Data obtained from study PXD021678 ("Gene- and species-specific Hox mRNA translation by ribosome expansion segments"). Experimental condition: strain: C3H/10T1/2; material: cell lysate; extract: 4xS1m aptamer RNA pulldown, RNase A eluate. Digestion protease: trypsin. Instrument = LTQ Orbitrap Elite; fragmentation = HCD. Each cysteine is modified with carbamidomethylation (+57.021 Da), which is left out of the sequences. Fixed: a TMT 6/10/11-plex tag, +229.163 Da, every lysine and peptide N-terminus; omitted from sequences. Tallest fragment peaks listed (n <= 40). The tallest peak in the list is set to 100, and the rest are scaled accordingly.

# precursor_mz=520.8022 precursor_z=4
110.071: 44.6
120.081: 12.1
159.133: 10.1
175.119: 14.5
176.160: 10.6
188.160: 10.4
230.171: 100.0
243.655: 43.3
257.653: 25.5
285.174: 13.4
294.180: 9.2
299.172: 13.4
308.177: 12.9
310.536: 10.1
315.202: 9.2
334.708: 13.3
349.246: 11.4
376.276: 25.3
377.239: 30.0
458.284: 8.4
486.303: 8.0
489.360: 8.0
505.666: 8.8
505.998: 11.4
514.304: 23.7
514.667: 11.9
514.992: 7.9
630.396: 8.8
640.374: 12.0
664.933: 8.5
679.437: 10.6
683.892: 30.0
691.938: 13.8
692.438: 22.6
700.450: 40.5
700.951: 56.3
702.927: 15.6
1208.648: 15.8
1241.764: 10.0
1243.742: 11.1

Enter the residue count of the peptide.
Peptide length = 12 residues.

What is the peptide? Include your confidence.
FHTVSGSKCEIK
Probability correct: 0.99

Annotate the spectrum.
376.28 -> y1 | 489.36 -> y2 | 640.37 -> y7^2+ | 683.89 -> y8^2+ | 377.24 -> b1 | 514.30 -> b2 | 257.65 -> b2^2+ | 308.18 -> b3^2+ | 299.17 -> b3-18^2+ | 349.25 -> a1 | 486.30 -> a2 | 110.07 -> Imm-H | 120.08 -> Imm-F | 230.17 -> tag ion

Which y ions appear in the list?
y1, y2, y7 and y8.